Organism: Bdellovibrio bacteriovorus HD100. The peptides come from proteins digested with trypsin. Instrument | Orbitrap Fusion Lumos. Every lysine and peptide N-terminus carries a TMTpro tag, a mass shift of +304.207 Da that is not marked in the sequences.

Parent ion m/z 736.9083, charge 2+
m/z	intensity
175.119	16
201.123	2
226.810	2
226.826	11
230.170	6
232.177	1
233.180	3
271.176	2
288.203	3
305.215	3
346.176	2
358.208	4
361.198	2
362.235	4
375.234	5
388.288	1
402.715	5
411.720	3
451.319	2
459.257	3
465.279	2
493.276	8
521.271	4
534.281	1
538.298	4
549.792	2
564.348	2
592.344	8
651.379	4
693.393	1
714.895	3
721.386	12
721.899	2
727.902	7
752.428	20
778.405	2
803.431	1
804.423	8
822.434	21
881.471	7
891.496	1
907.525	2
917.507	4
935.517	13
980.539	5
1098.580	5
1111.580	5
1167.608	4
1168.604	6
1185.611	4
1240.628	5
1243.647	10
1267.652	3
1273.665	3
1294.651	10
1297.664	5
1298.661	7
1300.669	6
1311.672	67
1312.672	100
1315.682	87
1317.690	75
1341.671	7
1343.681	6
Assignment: GMVETLYSIR 0.99
Formula: C59[13C]7H110N14[15N]2O19S
Theoretical neutral mass: 1471.8029 Da
Precursor error: -0.6 ppm
Bond coverage: 9 of 9
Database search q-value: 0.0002
Protein: Delta-aminolevulinic acid dehydratase (hemB, Q6MHU2)
Taxon: Bdellovibrio bacteriovorus
Observed mass: 1471.802 Da
Peak labels:
175.119,y(1) +R
288.203,y(2) +I
375.234,y(3) +S
538.298,y(4) +Y
651.379,y(5) +L
752.428,y(6) +T
881.471,y(7) +E
980.539,y(8) +V
1111.580,y(9) +M
362.235,b(1) +G
493.276,b(2) +M
592.344,b(3) +V
721.386,b(4) +E
822.434,b(5) +T
935.517,b(6) +L
1098.580,b(7) +Y
1185.611,b(8) +S
271.176,y(2)-NH3
358.208,y(3)-NH3
521.271,y(4)-NH3
804.423,b(5)-H2O
917.507,b(6)-H2O
1167.608,b(8)-H2O
465.279,a(2)
564.348,a(3)
693.393,a(4)
907.525,a(6)
727.902,prec-H2O²⁺
305.215,cleaved tag